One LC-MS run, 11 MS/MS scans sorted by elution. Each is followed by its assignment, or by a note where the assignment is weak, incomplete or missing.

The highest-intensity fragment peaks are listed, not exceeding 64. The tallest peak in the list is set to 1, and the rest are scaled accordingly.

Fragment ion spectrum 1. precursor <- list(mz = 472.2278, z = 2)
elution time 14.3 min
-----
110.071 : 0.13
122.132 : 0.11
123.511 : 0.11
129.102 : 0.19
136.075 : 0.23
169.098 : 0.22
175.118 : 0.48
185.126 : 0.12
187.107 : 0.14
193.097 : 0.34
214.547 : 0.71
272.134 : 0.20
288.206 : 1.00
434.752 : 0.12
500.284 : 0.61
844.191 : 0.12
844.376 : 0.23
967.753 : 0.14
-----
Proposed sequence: VDNDPDIR - very strong, 98%
Molecular formula: C38H62N12O16
Explained intensity: 47%
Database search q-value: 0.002
Peaks accounted for: 175.12 y1; 288.21 y2; 500.28 y4; 844.38 y7; 187.11 a2

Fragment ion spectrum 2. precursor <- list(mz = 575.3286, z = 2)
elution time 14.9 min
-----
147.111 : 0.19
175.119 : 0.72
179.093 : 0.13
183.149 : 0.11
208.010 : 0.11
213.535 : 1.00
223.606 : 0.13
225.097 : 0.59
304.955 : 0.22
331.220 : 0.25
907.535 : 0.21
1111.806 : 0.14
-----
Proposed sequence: SHPIVAVDRR - strong, 90%
Molecular formula: C49H84N18O14
Explained intensity: 47%
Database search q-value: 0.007
Peaks accounted for: 175.12 y1; 331.22 y2; 225.10 b2; 907.54 y8-H2O

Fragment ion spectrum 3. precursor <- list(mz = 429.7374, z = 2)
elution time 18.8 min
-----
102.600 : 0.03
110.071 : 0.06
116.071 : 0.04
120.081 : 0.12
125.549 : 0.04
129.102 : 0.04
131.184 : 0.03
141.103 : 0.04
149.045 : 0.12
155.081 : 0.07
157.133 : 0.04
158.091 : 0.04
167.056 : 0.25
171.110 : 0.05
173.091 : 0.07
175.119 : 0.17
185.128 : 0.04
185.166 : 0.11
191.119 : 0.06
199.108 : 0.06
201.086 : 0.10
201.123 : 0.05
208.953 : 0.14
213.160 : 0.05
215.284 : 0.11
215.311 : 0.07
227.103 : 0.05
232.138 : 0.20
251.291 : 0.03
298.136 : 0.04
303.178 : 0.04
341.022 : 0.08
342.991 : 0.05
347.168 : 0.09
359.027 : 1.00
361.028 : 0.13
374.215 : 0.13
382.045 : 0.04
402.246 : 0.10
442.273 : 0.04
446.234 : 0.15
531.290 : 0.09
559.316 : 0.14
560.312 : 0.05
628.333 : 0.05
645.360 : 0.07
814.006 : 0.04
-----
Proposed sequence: EAVLVDGR - very strong, 99%
Molecular formula: C36H63N11O13
Explained intensity: 21%
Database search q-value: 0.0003
Peaks accounted for: 175.12 y1; 232.14 y2; 347.17 y3; 446.23 y4; 559.32 y5; 201.09 b2; 158.09 y1-NH3; 173.09 a2

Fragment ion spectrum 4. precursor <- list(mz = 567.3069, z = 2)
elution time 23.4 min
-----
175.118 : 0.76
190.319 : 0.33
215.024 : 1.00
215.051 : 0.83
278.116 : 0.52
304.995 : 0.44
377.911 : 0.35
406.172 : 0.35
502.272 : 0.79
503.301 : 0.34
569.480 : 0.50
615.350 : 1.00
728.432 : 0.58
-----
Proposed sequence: YNQLIAQQR - very strong, 99%
Molecular formula: C49H80N16O15
Explained intensity: 51%
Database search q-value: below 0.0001
Peaks accounted for: 175.12 y1; 502.27 y4; 615.35 y5; 728.43 y6; 278.12 b2; 406.17 b3

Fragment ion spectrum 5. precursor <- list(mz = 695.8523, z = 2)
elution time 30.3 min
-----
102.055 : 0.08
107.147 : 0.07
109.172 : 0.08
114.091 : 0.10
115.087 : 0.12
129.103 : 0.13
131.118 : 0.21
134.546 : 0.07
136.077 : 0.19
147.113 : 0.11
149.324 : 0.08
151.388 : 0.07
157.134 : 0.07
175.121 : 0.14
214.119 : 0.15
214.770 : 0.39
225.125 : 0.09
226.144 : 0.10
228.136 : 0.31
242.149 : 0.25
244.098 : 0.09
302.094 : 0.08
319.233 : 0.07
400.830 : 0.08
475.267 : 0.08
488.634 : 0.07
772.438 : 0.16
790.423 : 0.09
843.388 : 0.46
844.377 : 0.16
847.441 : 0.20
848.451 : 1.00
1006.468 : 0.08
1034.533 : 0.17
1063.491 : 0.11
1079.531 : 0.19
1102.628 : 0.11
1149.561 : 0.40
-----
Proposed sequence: LQDGEPYLAGTAR - strong, 90%
Molecular formula: C60H95N17O21
Explained intensity: 38%
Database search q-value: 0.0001
Peaks accounted for: 175.12 y1; 475.27 y5; 848.45 y8; 1034.53 y10; 1149.56 y11; 242.15 b2; 225.13 b2-NH3; 102.06 imm. E; 136.08 imm. Y

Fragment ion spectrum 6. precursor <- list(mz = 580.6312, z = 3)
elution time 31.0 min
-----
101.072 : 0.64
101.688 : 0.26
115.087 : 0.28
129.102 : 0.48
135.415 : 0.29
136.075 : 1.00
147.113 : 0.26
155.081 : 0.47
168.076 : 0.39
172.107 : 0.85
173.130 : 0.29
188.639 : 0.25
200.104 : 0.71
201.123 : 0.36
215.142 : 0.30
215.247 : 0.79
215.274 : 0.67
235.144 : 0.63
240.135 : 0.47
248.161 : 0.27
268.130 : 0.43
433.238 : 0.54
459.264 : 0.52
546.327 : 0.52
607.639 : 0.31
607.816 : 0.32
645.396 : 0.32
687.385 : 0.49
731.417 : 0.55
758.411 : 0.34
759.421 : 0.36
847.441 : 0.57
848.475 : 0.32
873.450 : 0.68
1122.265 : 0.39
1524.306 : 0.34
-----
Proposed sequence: VYSGTVESGSQVINATK - strong, 90%
Molecular formula: C74H122N20O28
Explained intensity: 33%
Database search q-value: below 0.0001
Peaks accounted for: 147.11 y1; 248.16 y2; 433.24 y4; 546.33 y5; 645.40 y6; 459.26 y9++; 129.10 y1-H2O; 607.82 y12-H2O++; 235.14 a2; 101.07 imm. Q; 136.08 imm. Y

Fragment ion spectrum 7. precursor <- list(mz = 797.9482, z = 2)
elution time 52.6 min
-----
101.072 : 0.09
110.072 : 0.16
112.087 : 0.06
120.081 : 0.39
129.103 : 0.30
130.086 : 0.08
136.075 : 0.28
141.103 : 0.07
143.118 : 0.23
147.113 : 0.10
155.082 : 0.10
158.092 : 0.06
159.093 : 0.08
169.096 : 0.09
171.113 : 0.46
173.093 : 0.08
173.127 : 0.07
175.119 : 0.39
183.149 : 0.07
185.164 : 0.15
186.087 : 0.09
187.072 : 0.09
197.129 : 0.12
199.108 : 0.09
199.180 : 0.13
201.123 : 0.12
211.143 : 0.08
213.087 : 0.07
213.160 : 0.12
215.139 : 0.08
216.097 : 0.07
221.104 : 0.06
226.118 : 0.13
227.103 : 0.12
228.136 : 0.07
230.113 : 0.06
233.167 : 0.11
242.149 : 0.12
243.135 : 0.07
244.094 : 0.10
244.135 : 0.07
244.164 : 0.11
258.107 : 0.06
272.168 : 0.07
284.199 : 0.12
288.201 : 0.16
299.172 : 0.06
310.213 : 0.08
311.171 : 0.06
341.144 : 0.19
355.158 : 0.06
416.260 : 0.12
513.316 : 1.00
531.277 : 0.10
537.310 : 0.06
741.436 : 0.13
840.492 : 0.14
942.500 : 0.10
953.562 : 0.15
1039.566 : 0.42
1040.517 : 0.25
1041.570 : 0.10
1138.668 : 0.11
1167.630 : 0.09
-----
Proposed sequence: GLANTGQLVLDPGALR - very strong, 99%
Molecular formula: C69H119N21O22
Explained intensity: 40%
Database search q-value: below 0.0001
Peaks accounted for: 175.12 y1; 288.20 y2; 416.26 y4; 513.32 y5; 741.44 y7; 840.49 y8; 953.56 y9; 1138.67 y11; 171.11 b2; 242.15 b3; 158.09 y1-NH3; 143.12 a2; 226.12 PGA internal; 299.17 LAN internal; 341.14 DPGA internal; 101.07 imm. Q; 112.09 imm. R-NH3

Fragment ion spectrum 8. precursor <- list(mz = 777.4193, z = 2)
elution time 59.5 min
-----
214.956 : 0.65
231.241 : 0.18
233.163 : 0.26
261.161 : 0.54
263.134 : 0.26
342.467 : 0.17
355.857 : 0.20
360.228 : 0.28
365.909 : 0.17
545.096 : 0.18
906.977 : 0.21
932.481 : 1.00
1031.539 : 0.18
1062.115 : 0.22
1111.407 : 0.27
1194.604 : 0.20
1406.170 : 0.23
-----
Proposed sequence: FLVYVPGASSTGISR - strong, 90%
Molecular formula: C71H112N18O21
Explained intensity: 47%
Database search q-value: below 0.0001
Peaks accounted for: 932.48 y10; 1031.54 y11; 1194.60 y12; 261.16 b2; 360.23 b3; 233.16 a2

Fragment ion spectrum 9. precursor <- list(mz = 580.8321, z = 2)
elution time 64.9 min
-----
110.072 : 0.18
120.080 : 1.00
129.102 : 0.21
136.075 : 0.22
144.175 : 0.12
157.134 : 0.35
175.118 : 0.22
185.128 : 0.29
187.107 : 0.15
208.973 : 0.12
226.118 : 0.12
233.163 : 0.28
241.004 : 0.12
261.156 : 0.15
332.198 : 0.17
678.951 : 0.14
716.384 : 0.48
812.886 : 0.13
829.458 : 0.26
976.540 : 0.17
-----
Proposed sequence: ALFLGQWGLR - strong, 90%
Molecular formula: C56H85N15O12
Explained intensity: 60%
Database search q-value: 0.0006
Peaks accounted for: 175.12 y1; 716.38 y6; 829.46 y7; 976.54 y8; 185.13 b2; 332.20 b3; 157.13 a2; 120.08 imm. F

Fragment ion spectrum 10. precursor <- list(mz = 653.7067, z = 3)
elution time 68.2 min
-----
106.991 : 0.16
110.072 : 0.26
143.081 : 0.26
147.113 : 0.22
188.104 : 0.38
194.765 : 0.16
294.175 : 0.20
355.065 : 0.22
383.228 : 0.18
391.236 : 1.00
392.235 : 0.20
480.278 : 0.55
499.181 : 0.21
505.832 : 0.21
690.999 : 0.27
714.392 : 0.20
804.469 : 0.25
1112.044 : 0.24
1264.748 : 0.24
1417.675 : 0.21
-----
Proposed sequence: NTPPTLAPIGGILSHVPFK - weak, 60%
Peaks accounted for: 147.11 y1; 391.24 y3; 714.39 y6; 1264.75 y12; 188.10 a2; 383.23 PTLA internal; 480.28 PPTLA internal; 110.07 imm. H

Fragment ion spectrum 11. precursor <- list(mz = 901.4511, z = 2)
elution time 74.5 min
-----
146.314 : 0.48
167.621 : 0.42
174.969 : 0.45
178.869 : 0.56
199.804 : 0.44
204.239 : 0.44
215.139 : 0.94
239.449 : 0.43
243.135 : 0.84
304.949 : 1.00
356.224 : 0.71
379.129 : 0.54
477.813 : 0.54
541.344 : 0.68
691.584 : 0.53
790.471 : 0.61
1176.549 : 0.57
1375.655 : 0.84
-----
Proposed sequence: ELLAAQEFDEDAPVVR - strong, 90%
Molecular formula: C79H124N20O28
Explained intensity: 41%
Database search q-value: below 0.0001
Peaks accounted for: 541.34 y5; 1176.55 y10; 1375.66 y12; 243.14 b2; 356.22 b3; 215.14 a2

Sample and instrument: Sample organism: Mycobacterium tuberculosis. Proteogenomic and multi-omics characterisation of Mycobacterium tuberculosis strain RUS_B0, a representative of the Beijing B0/W148 cluster, compared with reference strain H37Rv. Label-free proteomics of cultured cells was combined with genome and RNA-seq data to find expression differences, correct gene start sites and identify new genes; the H37Rv proteome came from a separate dataset. Conditions of this sample: material: cells; medium: Middlebrook 7H9 with OADC; extract: whole-cell lysate, in-gel trypsin digest. Enzymatic digestion was performed using trypsin. Run on Q Exactive.